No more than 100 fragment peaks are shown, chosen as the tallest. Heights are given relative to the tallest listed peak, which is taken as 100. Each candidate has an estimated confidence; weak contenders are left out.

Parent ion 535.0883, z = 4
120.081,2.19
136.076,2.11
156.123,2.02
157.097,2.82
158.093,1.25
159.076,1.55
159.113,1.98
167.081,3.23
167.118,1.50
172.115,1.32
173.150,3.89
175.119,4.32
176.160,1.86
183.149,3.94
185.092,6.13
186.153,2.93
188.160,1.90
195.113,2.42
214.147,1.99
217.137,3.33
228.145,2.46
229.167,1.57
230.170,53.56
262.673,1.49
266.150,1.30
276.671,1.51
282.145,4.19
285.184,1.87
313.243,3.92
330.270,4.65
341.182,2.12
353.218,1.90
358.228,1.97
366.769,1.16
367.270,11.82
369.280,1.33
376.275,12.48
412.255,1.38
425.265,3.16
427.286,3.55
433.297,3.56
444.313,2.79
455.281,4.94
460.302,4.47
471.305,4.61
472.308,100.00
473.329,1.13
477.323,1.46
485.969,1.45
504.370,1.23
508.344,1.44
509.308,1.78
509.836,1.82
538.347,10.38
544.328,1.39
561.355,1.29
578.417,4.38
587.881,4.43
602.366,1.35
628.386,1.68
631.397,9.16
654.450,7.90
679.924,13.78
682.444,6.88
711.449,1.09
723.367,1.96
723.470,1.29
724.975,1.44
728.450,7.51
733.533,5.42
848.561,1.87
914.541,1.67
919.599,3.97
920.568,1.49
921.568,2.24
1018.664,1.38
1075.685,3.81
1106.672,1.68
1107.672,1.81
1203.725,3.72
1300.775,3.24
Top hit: K(tmt)NPLPPSVGVADK(tmt)K(tmt)
Conf.: 0.99
Modifications: a TMT 6/10/11-plex tag on K1, a TMT 6/10/11-plex tag on K13 and a TMT 6/10/11-plex tag on K14; Molecular formula: C89[13C]12H172N21[15N]3O25; Calculated mass: 2136.3239 Da; Backbone bonds with an ion: 12 of 13; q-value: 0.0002; Protein: SERPINE1 mRNA-binding protein 1 (Serbp1, Q9CY58); Protein positions: 79-92; Species: Mus musculus; Neutral mass: 2136.324 Da; Stretches of unproven order: K1-N2
Fragment matches: 157.097 -> internal VG | 167.081 -> internal PS-H2O | 167.118 -> internal PP-CO | 185.092 -> internal PS | 195.113 -> internal PP | 228.145 -> b2-NH3++ | 230.170 -> tag ion | 276.671 -> b3-NH3++ | 282.145 -> internal PPS | 285.184 -> b3++ | 330.270 -> a1+ | 341.182 -> internal PSVG | 367.270 -> y2++ | 376.275 -> y1+ | 444.313 -> a2+ | 455.281 -> b2-NH3+ | 460.302 -> y4++ | 472.308 -> b2+ | 485.969 -> y10+++ | 509.836 -> y5++ | 538.347 -> y6++ | 544.328 -> internal ADK(tmt) | 587.881 -> y7++ | 631.397 -> y8++ | 654.450 -> a4+ | 679.924 -> y9++ | 682.444 -> b4+ | 728.450 -> y10++ | 733.533 -> y2+ | 848.561 -> y3+ | 919.599 -> y4+ | 1018.664 -> y5+ | 1075.685 -> y6+

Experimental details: organism=Mus musculus. Sample details: material: liver. The proteins underwent trypsin digestion. The instrument used was Q Exactive HF.